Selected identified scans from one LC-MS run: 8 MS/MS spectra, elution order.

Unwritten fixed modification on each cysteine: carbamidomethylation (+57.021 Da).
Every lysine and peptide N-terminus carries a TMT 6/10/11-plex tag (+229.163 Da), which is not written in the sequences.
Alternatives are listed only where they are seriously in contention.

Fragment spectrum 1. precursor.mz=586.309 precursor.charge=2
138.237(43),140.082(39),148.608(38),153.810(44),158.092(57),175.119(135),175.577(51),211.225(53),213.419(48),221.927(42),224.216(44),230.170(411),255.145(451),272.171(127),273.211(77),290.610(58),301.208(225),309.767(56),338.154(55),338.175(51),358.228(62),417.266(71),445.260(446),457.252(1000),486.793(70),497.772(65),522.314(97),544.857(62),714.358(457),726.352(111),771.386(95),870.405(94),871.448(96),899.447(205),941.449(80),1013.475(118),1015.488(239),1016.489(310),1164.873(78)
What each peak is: 158.092 y1-NH3, 175.119 y1, 230.170 cleaved tag, 255.145 y2-NH3, 272.171 y2, 273.211 a1, 301.208 b1, 358.228 b2, 417.266 a3, 445.260 b3, 457.252 y4, 714.358 b6, 726.352 y7, 771.386 b7, 870.405 y9, 871.448 a8, 899.447 b8
Peptide matches: {"AGSPGDGQPR as its M+1 isotope": "high"}

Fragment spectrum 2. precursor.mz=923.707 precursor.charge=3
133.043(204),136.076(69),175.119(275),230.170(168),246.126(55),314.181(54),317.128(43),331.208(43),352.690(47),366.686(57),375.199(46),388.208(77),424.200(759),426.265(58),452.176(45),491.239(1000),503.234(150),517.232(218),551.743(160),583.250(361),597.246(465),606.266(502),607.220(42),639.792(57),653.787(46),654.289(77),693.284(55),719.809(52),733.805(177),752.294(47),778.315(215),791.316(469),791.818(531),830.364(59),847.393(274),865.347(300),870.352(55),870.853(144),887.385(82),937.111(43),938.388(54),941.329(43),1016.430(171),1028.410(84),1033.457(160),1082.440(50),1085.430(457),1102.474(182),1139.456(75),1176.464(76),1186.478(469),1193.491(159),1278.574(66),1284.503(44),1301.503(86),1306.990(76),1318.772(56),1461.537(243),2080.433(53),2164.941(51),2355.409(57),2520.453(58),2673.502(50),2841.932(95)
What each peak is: 133.043 imm C(cam), 136.076 imm Y, 175.119 y1, 230.170 cleaved tag, 246.126 y4++, 314.181 y3-NH3, 317.128 CGV internal, 331.208 y3, 366.686 b4++, 424.200 b5++, 426.265 b2-NH3, 491.239 y4, 517.232 b7++, 597.246 b8++, 606.266 y5, 653.787 b9++, 654.289 b9++ isotope, 733.805 b10++, 778.315 y7, 791.316 b11++, 791.818 b11++ isotope, 830.364 b5-NH3, 847.393 b5, 865.347 y8, 870.352 b13++, 870.853 b13++ isotope, 887.385 b6-NH3, 1016.430 b7-NH3, 1028.410 y9, 1033.457 b7, 1085.430 y10, 1176.464 b8-NH3, 1186.478 y11, 1193.491 b8, 1301.503 y12, 1461.537 y13
Peptide matches: {"GRCEDGECICDTGYSGDDCGVR as its M+2 isotope": "high"}

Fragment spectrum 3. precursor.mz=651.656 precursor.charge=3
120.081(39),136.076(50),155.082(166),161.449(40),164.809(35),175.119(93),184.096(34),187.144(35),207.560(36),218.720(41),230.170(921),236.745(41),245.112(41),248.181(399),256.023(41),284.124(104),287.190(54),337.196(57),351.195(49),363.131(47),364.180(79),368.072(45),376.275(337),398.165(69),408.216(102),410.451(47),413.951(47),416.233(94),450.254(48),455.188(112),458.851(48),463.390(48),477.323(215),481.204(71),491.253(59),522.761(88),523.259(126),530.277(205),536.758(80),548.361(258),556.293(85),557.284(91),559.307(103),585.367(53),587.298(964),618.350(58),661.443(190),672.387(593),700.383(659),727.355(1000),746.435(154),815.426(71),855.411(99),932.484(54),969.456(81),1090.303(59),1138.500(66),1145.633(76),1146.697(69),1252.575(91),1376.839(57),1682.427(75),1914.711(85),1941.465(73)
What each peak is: 175.119 y1, 230.170 cleaved tag, 284.124 PGE internal, 287.190 b1, 364.180 y7++, 398.165 PGEN internal, 416.233 b2, 455.188 PGENG internal, 530.277 b3, 557.284 y5, 559.307 a4, 587.298 b4, 672.387 a5, 700.383 b5, 727.355 y7, 855.411 y9, 969.456 y10, 1138.500 y12-NH3, 1252.575 y13
Peptide matches: {"GENGLPGENGAP[Oxidation]GPMGPR as its M+1 isotope": "fairly high"}

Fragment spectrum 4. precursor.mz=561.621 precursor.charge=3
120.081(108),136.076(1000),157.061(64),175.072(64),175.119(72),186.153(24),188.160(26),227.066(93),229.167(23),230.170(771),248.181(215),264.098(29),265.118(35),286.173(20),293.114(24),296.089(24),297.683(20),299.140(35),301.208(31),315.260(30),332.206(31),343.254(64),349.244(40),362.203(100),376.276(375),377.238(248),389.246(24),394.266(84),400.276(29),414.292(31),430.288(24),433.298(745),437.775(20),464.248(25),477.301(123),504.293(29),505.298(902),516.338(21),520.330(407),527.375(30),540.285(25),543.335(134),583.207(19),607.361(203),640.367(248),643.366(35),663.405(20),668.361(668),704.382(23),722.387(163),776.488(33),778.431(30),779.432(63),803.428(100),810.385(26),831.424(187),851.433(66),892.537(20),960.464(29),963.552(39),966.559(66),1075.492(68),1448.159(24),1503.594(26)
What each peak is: 120.081 imm F, 136.076 imm Y, 157.061 SS-H2O internal, 175.072 SS internal, 230.170 cleaved tag, 265.118 YE-CO internal, 293.114 YE internal, 349.244 a1, 376.276 y1, 377.238 b1, 433.298 y2, 477.301 a2, 505.298 b2, 520.330 y3, 607.361 y4, 640.367 a3, 668.361 b3, 704.382 y5-H2O, 722.387 y5, 803.428 a4, 831.424 b4, 851.433 y6, 960.464 b5, 1075.492 b6
Peptide matches: {"FQYYEDSSGK as its M+1 isotope": "high"}

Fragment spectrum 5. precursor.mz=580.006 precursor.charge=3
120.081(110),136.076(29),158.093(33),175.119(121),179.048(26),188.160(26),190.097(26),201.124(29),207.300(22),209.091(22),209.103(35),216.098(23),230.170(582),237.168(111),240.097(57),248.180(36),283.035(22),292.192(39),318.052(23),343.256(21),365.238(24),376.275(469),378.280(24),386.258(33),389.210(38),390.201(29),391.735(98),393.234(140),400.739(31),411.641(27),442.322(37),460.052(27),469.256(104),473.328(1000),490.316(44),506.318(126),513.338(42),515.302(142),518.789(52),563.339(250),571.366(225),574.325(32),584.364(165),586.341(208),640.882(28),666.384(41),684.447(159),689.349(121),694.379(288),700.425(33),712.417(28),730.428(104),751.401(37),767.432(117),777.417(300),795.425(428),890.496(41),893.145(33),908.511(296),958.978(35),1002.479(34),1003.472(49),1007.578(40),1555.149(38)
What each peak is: 136.076 imm Y, 230.170 cleaved tag, 237.168 y2++, 365.238 a1, 376.275 y1, 393.234 b1, 473.328 y2, 506.318 b2, 563.339 b3, 584.364 y3-NH3, 666.384 a4, 694.379 b4, 712.417 y4-H2O, 730.428 y4, 767.432 a5, 777.417 b5-H2O, 795.425 b5, 890.496 b6-H2O, 908.511 b6, 1007.578 b7
Peptide matches: {"YLGMTLVEQPK as its M+1 isotope": "high"}

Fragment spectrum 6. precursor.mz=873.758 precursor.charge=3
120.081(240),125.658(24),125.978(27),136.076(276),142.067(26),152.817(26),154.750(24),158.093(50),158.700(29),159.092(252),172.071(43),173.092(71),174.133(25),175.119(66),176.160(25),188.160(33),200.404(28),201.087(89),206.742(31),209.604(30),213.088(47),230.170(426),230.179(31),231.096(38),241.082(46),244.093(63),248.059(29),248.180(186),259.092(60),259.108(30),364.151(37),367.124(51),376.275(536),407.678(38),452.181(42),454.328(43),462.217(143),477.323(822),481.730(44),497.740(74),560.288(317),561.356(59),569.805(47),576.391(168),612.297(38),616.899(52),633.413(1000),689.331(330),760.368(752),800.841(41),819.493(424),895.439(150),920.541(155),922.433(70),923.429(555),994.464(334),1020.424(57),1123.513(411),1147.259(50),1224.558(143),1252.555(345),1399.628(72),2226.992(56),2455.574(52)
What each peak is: 120.081 imm F, 136.076 imm Y, 159.092 imm W, 172.071 GN internal, 173.092 EA-CO internal, 201.087 EA internal, 213.088 ET-H2O internal, 230.170 cleaved tag, 231.096 ET internal, 241.082 EE-H2O internal, 244.093 NE internal, 259.092 EE internal, 364.151 EAY internal, 376.275 y1, 477.323 y2, 560.288 b3, 576.391 y3, 633.413 y4, 689.331 b4, 760.368 b5, 819.493 y5, 895.439 a6, 920.541 y6, 923.429 b6, 994.464 b7, 1123.513 b8, 1224.558 a9, 1252.555 b9, 1399.628 b10
Peptide matches: {"TNDEAYAEEFGNETWGVTK": "high"}

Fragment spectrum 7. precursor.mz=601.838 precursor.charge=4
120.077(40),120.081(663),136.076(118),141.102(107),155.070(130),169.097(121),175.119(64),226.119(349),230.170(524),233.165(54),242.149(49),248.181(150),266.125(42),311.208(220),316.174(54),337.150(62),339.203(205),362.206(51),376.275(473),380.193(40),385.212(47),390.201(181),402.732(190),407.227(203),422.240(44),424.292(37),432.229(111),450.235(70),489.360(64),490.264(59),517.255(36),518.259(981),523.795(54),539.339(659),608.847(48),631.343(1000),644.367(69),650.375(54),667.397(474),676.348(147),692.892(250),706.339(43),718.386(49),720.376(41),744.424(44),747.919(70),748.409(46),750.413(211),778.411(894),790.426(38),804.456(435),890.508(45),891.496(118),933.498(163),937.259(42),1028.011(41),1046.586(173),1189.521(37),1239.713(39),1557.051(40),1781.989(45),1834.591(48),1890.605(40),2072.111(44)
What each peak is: 120.081 imm F, 136.076 imm Y, 141.102 PA-CO internal, 169.097 PA internal, 226.119 QP internal, 230.170 cleaved tag, 242.149 QL internal, 266.125 HQ internal, 339.203 IQP internal, 362.206 a1, 376.275 y1, 380.193 LEH internal, 390.201 b1, 402.732 y4++, 490.264 a2, 518.259 b2, 523.795 y6++, 539.339 y2, 608.847 y8++, 631.343 b3, 644.367 y9++, 650.375 y3-NH3, 667.397 y3, 692.892 y10++, 747.919 y11-H2O++, 748.409 y11-NH3++, 750.413 a4, 778.411 b4, 804.456 y4, 891.496 b5, 933.498 y5, 1046.586 y6
Peptide matches: {"CQLFIQPAGILEHQYK as its M+1 isotope": "high"}

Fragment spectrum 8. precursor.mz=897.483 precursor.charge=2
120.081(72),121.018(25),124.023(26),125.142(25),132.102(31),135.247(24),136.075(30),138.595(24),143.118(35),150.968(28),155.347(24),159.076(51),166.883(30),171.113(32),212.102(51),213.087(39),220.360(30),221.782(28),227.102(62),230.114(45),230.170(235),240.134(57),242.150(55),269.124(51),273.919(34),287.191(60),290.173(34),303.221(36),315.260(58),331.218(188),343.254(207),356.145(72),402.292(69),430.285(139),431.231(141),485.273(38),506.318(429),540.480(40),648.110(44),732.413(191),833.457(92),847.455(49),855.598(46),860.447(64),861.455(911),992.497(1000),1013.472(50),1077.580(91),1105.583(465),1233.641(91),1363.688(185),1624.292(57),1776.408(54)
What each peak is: 132.102 y1, 136.075 imm Y, 143.118 GI-CO internal, 159.076 TG internal, 171.113 GI internal, 212.102 QT-H2O internal, 227.102 PE internal, 230.114 QT internal, 230.170 cleaved tag, 242.150 IQ internal, 290.173 y3, 315.260 a1, 343.254 b1, 356.145 PEE internal, 506.318 b2, 732.413 b4, 833.457 a5, 861.455 b5, 992.497 b6, 1077.580 a7, 1105.583 b7, 1233.641 b8
Peptide matches: {"IYPEEMIQTGISAI": "high"}

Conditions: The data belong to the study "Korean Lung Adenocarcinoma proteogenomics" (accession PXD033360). The sample comes from Homo sapiens. Sample conditions: material: lung tissue; clinical group: never-smoker lung adenocarcinoma without EGFR or ALK alteration; extract: tryptic peptides, high-pH reversed-phase fraction, global proteome; fraction: 12. The proteins had been digested by trypsin. The measurements used Q Exactive as the mass spectrometer and HCD for fragmentation.